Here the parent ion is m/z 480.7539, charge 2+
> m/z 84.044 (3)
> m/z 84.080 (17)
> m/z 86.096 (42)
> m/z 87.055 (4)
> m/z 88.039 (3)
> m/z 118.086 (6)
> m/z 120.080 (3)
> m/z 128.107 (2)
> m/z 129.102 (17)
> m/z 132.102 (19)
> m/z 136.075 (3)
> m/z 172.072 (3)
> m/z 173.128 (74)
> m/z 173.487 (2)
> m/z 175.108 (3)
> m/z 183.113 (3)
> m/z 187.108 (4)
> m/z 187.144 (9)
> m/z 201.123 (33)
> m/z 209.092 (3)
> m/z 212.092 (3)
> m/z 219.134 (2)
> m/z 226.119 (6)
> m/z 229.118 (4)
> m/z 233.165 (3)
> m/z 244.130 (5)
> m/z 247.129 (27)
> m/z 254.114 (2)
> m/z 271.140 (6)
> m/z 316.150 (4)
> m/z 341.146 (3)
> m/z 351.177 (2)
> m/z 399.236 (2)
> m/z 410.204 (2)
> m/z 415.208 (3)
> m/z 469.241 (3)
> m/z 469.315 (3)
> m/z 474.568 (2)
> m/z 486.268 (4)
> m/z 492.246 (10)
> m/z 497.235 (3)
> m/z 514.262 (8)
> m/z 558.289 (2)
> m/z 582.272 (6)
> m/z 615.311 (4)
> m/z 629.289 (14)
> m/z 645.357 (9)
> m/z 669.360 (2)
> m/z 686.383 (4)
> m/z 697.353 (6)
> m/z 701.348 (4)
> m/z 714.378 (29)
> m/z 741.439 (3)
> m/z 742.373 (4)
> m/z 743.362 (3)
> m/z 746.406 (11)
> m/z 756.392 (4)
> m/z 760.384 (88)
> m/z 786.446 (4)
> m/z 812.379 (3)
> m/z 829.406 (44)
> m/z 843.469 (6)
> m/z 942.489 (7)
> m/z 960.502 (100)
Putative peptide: SLDKNGVDL - 99%
Molecular formula: C40H69N11O16
Calculated mass: 959.4924 Da
Mass error: +0.9 ppm
Intensity explained: 76%
Backbone bonds with an ion: 6 of 8
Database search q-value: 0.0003
From protein: Actin-related protein 2/3 complex subunit 5 (ARPC5, O15511)
Measured neutral mass: 959.493 Da
Labelled peaks:
> m/z 84.044 (3) [?]
> m/z 84.080 (17) [imm. K-NH3]
> m/z 86.096 (42) [imm. L/I]
> m/z 87.055 (4) [imm. N]
> m/z 88.039 (3) [imm. D]
> m/z 118.086 (6) [?]
> m/z 120.080 (3) [?]
> m/z 128.107 (2) [?]
> m/z 129.102 (17) [?]
> m/z 132.102 (19) [y1]
> m/z 136.075 (3) [?]
> m/z 172.072 (3) [internal NG]
> m/z 173.128 (74) [a2]
> m/z 173.487 (2) [?]
> m/z 175.108 (3) [?]
> m/z 183.113 (3) [b2-H2O]
> m/z 187.108 (4) [?]
> m/z 187.144 (9) [?]
> m/z 201.123 (33) [b2]
> m/z 209.092 (3) [?]
> m/z 212.092 (3) [?]
> m/z 219.134 (2) [?]
> m/z 226.119 (6) [?]
> m/z 229.118 (4) [y2-H2O]
> m/z 233.165 (3) [?]
> m/z 244.130 (5) [internal DK]
> m/z 247.129 (27) [y2]
> m/z 254.114 (2) [?]
> m/z 271.140 (6) [internal NGV]
> m/z 316.150 (4) [b3]
> m/z 341.146 (3) [?]
> m/z 351.177 (2) [?]
> m/z 399.236 (2) [internal KNGV]
> m/z 410.204 (2) [?]
> m/z 415.208 (3) [b8^2]
> m/z 469.241 (3) [?]
> m/z 469.315 (3) [?]
> m/z 474.568 (2) [?]
> m/z 486.268 (4) [?]
> m/z 492.246 (10) [?]
> m/z 497.235 (3) [?]
> m/z 514.262 (8) [?]
> m/z 558.289 (2) [b5]
> m/z 582.272 (6) [?]
> m/z 615.311 (4) [b6]
> m/z 629.289 (14) [?]
> m/z 645.357 (9) [y6]
> m/z 669.360 (2) [?]
> m/z 686.383 (4) [a7]
> m/z 697.353 (6) [b7-NH3]
> m/z 701.348 (4) [?]
> m/z 714.378 (29) [b7]
> m/z 741.439 (3) [?]
> m/z 742.373 (4) [y7-H2O]
> m/z 743.362 (3) [y7-NH3]
> m/z 746.406 (11) [?]
> m/z 756.392 (4) [?]
> m/z 760.384 (88) [y7]
> m/z 786.446 (4) [?]
> m/z 812.379 (3) [b8-NH3]
> m/z 829.406 (44) [b8]
> m/z 843.469 (6) [?]
> m/z 942.489 (7) [?]
> m/z 960.502 (100) [prec]

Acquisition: Biological source: Homo sapiens. Sample conditions: run type: fraction series; strain: SK-N-MC expressing HLA-A*02:01; material: cells; health: Ewing sarcoma; treatment: untreated; extract: HLA class I peptides (bb7.2 immunoprecipitation); fraction: 5. The peptides were measured without protease digestion. Data acquired on Orbitrap Fusion.